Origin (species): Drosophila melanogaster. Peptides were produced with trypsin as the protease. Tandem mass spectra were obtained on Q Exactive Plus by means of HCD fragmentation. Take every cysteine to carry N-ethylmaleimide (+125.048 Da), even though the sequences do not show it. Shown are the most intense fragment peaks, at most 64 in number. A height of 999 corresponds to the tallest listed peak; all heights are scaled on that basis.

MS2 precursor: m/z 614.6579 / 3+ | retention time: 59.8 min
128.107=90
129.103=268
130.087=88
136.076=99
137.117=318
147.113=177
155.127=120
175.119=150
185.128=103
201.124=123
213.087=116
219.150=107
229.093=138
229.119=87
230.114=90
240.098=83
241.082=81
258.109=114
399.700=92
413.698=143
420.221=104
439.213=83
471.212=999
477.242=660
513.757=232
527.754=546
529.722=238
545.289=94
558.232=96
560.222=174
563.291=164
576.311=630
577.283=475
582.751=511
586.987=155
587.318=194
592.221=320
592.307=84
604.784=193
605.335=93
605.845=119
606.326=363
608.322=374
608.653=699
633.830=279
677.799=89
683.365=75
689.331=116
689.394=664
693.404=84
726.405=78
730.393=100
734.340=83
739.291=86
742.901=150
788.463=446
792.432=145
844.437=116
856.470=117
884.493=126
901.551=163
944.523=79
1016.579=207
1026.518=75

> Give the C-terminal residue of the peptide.
R = arginine.

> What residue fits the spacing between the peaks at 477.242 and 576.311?
The gap amounts to 99.069; the matching residue is valine (V) at residue mass 99.068.

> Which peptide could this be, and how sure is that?
M[Oxidation]DKGQIHDIVLVGGSTR
Chance of being right: 0.99
Lower-ranked matches: none close

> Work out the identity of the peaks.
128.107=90 ?
129.103=268 ?
130.087=88 ?
136.076=99 ?
137.117=318 ?
147.113=177 ?
155.127=120 ?
175.119=150 y1
185.128=103 ?
201.124=123 DI-CO internal
213.087=116 ?
219.150=107 ?
229.093=138 ?
229.119=87 DI internal
230.114=90 ?
240.098=83 ?
241.082=81 ?
258.109=114 ?
399.700=92 ?
413.698=143 b7++
420.221=104 y4
439.213=83 ?
471.212=999 b8++
477.242=660 y5
513.757=232 ?
527.754=546 b9++
529.722=238 ?
545.289=94 ?
558.232=96 b5-H2O
560.222=174 ?
563.291=164 ?
576.311=630 y6
577.283=475 b10++
582.751=511 ?
586.987=155 ?
587.318=194 ?
592.221=320 ?
592.307=84 ?
604.784=193 ?
605.335=93 ?
605.845=119 ?
606.326=363 ?
608.322=374 ?
608.653=699 p-H2O+++
633.830=279 b11++
677.799=89 ?
683.365=75 b12++
689.331=116 b6
689.394=664 y7
693.404=84 ?
726.405=78 y14++
730.393=100 ?
734.340=83 ?
739.291=86 ?
742.901=150 ?
788.463=446 y8
792.432=145 ?
844.437=116 ?
856.470=117 ?
884.493=126 ?
901.551=163 y9
944.523=79 ?
1016.579=207 y10
1026.518=75 ?